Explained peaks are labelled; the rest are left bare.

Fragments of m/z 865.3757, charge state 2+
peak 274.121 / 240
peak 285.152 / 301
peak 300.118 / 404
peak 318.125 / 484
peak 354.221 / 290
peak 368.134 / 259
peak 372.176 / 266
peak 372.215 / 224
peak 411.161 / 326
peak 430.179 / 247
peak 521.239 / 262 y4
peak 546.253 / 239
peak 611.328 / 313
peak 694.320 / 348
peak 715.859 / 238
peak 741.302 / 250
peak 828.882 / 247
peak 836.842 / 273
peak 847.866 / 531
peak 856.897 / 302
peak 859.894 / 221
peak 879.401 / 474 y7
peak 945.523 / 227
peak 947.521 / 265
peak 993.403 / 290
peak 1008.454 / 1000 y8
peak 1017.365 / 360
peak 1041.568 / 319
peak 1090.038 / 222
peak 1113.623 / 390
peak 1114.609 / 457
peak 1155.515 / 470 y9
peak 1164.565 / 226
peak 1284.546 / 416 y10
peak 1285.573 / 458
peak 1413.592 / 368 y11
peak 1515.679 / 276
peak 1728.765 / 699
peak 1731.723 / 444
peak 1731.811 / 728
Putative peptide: GASTEEFEWTADMQK, high, 90%
Calculated mass: 1728.7301 Da | Precursor mass error: +3.9 ppm | Explained intensity: 21% | Cleavages seen: 6 of 14 | Source protein: Cilia- and flagella-associated protein 184 (Cfap184, Q9CR92) | Position in protein: 233-247 | Precursor neutral mass: 1728.737 Da | Order taken from the database: G1-T4, W9-A11, D12-K15

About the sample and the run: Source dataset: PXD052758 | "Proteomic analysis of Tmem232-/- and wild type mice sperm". The analysed material came from Mus musculus. Recorded for this sample: material: sperm from caudal epididymis; time: 8 weeks old; multiplexed genotypes: Tmem232 knockout and wild type. The digestion used trypsin. Spectrometer: timsTOF Pro. Multiply charged fragments may be listed at their singly charged m/z, since the data were charge-deconvoluted.